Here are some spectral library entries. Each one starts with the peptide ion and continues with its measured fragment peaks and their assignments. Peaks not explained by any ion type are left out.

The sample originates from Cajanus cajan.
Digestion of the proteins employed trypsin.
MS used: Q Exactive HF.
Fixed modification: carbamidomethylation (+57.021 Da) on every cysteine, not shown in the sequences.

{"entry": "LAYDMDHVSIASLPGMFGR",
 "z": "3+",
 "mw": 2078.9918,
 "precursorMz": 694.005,
 "peaks": [[136.076, 146, "Imm-Y"], [155.081, 35, "internal-PG"], [157.133, 152, "a2"], [175.119, 100, "y1"], [185.128, 76, "b2"], [201.123, 22, "internal-SI"], [253.093, 19, "internal-DH"], [286.122, 37, "internal-PGM"], [332.666, 134, "y6++"], [379.209, 23, "y3"], [510.248, 76, "y4"], [567.271, 259, "y5"], [647.299, 23, "y6-NH3"], [664.323, 999, "y6"], [777.404, 27, "y7"], [818.347, 22, "a7"], [846.344, 87, "b7"], [864.435, 146, "y8"], [917.419, 30, "a8"], [935.476, 67, "y9"], [945.412, 115, "b8"], [1014.433, 92, "b9-H2O"], [1032.444, 166, "b9"], [1048.552, 33, "y10"], [1127.517, 82, "b10-H2O"], [1135.586, 149, "y11"], [1285.587, 99, "b12-H2O"]]}
Chance of being right: 99%

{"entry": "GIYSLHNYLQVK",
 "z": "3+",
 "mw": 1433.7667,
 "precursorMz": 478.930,
 "peaks": [[130.086, 147, "y1-NH3"], [136.076, 472, "Imm-Y"], [143.118, 999, "a2"], [147.113, 200, "y1"], [171.113, 84, "b2"], [200.140, 11, "internal-QV-CO"], [223.108, 88, "internal-YS-CO"], [223.156, 41, "internal-LH-CO"], [228.135, 12, "internal-QV"], [228.171, 24, "y2-H2O"], [233.092, 42, "internal-YS-H2O"], [242.150, 54, "internal-LQ"], [246.181, 140, "y2"], [250.119, 45, "internal-NY-CO"], [251.102, 66, "internal-YS"], [251.150, 76, "internal-LH"], [252.109, 100, "internal-HN"], [278.113, 67, "internal-NY"], [320.172, 52, "internal-SLH-H2O"], [338.182, 51, "internal-SLH"], [356.229, 62, "y3-H2O"], [357.213, 74, "y3-NH3"], [365.192, 24, "internal-LHN"], [374.240, 46, "y3"], [391.198, 98, "internal-NYL"], [405.213, 37, "internal-YLQ"], [415.172, 67, "internal-HNY"], [442.736, 29, "y7-NH3++"], [451.248, 280, "y7++"], [452.226, 30, "internal-SLHN"], [473.251, 61, "prec-NH3+++"], [487.325, 82, "y4"], [501.246, 48, "internal-YSLH"], [507.789, 53, "y8++"], [519.257, 35, "internal-NYLQ"], [528.256, 98, "internal-LHNY"], [551.307, 58, "y9++"], [632.837, 55, "y10++"], [650.388, 103, "y5"], [747.405, 29, "y6-NH3"], [764.430, 263, "y6"], [901.488, 165, "y7"], [1014.570, 31, "y8"], [1101.604, 13, "y9"]]}
Chance of being right: 99%

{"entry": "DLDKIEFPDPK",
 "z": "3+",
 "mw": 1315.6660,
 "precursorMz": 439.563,
 "peaks": [[130.086, 94, "y1-NH3"], [147.113, 188, "y1"], [201.123, 575, "a2"], [213.087, 270, "internal-PD"], [226.155, 175, "y2-H2O"], [227.139, 15, "y2-NH3"], [229.119, 55, "b2"], [243.134, 44, "internal-IE"], [244.129, 120, "internal-DK"], [244.165, 999, "y2"], [344.146, 19, "b3"], [357.212, 52, "internal-LDK"], [359.192, 15, "y3"], [360.155, 65, "internal-FPD"], [456.243, 154, "y4"], [472.238, 16, "b4"], [486.256, 28, "internal-DKIE"], [567.315, 70, "b5-H2O"], [585.324, 65, "b5"], [603.315, 27, "y5"], [714.368, 86, "b6"], [845.440, 17, "y7"]]}
Chance of being right: 99%

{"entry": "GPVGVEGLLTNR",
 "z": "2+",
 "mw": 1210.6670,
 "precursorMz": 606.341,
 "peaks": [[155.081, 474, "b2"], [158.093, 40, "y1-NH3"], [169.134, 99, "internal-PV-CO"], [175.119, 127, "y1"], [197.129, 17, "internal-PV"], [215.139, 15, "internal-LT"], [216.098, 12, "internal-TN"], [226.155, 96, "a3"], [236.140, 87, "b3-H2O"], [254.150, 108, "b3"], [272.135, 49, "y2-NH3"], [283.176, 42, "a4"], [286.140, 12, "internal-GVE"], [289.162, 42, "y2"], [300.155, 12, "internal-EGL"], [311.171, 132, "b4"], [373.182, 38, "y3-NH3"], [382.244, 136, "a5"], [390.209, 69, "y3"], [410.241, 43, "b5"], [486.267, 15, "y4-NH3"], [503.294, 78, "y4"], [539.282, 12, "b6"], [616.377, 46, "y5"], [673.399, 431, "y6"], [784.435, 53, "y7-H2O"], [785.417, 12, "y7-NH3"], [802.441, 694, "y7"], [901.510, 177, "y8"], [940.521, 42, "y9-H2O"], [941.504, 34, "y9-NH3"], [958.531, 999, "y9"], [1057.597, 270, "y10"]]}
Chance of being right: 99%

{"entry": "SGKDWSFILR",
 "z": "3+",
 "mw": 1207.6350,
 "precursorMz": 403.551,
 "peaks": [[158.092, 82, "y1-NH3"], [159.091, 190, "Imm-W"], [175.119, 768, "y1"], [233.165, 342, "internal-FI-CO"], [244.129, 51, "internal-KD"], [261.160, 335, "internal-FI"], [271.176, 338, "y2-NH3"], [273.155, 62, "b3"], [288.203, 654, "y2"], [370.172, 64, "b4-H2O"], [374.245, 58, "internal-FIL"], [388.182, 182, "b4"], [401.286, 999, "y3"], [548.354, 574, "y4"], [635.381, 183, "y5"], [661.293, 74, "b6"], [821.470, 53, "y6"]]}
Chance of being right: 99%